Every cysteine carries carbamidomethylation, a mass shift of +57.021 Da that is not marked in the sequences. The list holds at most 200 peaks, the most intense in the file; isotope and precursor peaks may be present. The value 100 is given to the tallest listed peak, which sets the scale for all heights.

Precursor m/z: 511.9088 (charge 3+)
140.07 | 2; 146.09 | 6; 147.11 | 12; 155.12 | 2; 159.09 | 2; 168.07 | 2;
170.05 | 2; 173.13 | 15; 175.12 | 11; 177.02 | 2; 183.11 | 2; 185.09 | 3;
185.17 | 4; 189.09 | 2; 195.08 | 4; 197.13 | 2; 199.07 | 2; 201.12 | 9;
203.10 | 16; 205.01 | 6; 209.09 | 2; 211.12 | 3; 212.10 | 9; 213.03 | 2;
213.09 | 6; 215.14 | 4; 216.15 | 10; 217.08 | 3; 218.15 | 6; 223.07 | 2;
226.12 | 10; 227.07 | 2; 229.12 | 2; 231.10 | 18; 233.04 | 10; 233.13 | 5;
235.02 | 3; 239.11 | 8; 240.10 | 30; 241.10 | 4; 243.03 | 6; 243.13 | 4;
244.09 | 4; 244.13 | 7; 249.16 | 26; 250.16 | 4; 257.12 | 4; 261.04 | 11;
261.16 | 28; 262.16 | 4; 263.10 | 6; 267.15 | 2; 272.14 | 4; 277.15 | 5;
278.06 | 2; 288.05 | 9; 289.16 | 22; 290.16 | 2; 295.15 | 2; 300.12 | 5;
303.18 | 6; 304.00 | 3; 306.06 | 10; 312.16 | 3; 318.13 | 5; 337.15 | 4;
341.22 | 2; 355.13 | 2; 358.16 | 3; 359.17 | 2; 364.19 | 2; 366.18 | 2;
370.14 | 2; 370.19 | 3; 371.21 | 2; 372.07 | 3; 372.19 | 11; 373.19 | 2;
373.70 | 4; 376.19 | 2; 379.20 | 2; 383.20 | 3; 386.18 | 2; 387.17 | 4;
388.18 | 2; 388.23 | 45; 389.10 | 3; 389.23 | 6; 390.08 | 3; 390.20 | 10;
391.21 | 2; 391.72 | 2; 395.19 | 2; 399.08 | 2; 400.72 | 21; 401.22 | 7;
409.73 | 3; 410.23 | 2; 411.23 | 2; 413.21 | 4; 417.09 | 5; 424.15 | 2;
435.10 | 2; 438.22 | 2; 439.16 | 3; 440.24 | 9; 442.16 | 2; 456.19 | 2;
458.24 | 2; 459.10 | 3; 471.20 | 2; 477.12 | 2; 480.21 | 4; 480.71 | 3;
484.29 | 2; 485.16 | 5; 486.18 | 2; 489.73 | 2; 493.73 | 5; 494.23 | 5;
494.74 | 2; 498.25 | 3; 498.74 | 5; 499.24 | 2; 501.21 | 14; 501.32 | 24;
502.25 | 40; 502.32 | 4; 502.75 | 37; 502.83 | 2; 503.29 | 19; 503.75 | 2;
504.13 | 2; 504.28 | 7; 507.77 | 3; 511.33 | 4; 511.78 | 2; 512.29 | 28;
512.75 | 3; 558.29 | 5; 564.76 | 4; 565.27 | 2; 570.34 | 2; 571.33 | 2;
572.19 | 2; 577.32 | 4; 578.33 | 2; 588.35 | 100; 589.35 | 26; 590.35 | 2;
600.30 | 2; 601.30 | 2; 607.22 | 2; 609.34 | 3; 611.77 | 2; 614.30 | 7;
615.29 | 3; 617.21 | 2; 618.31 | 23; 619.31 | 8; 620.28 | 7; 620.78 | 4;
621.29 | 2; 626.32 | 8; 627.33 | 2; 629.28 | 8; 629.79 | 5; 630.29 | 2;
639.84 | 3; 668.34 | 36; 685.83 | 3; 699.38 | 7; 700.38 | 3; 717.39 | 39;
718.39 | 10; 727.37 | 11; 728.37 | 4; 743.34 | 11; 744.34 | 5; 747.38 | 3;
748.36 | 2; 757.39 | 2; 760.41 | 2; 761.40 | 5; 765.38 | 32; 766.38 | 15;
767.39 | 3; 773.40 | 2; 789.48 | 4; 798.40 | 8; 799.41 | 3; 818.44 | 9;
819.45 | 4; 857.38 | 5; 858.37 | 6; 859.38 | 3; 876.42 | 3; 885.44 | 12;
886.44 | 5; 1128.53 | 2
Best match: YLEDQSATWHQR, high
Modified residues: none | Molecular formula: C67H96N20O22 | Calculated mass: 1532.7008 Da | Precursor mass error: +2.5 ppm | Bond coverage: 10 of 11 | Species: Bos taurus
Peaks accounted for: 159.09 [Imm-W]; 175.12 [y1]; 249.16 [a2]; 250.16 [a2 iso1]; 277.15 [b2]; 303.18 [y2]; 364.19 [y5^2+]; 440.24 [y3]; 498.25 [y8-H2O^2+]; 498.74 [y8-NH3^2+]; 499.24 [y8-NH3^2+ iso1]; 564.76 [y9^2+]; 565.27 [y9^2+ iso1]; 620.28 [y10-H2O^2+]; 620.78 [y10-H2O^2+ iso1]; 626.32 [y4]; 627.33 [y4 iso1]; 629.28 [y10^2+]; 629.79 [y10^2+ iso1]; 630.29 [y10^2+ iso2]; 685.83 [y11^2+]; 727.37 [y5]; 728.37 [y5 iso1]; 798.40 [y6]; 799.41 [y6 iso1]; 885.44 [y7]; 886.44 [y7 iso1]; 1128.53 [y9]

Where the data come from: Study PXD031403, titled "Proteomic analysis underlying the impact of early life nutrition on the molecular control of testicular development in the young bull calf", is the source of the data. Species: Bos taurus. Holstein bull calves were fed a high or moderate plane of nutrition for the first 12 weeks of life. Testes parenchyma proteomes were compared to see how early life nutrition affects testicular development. Sample details: material: testes parenchyma. The peptides result from digestion with trypsin. Mass spectrometer Q Exactive, fragmentation HCD.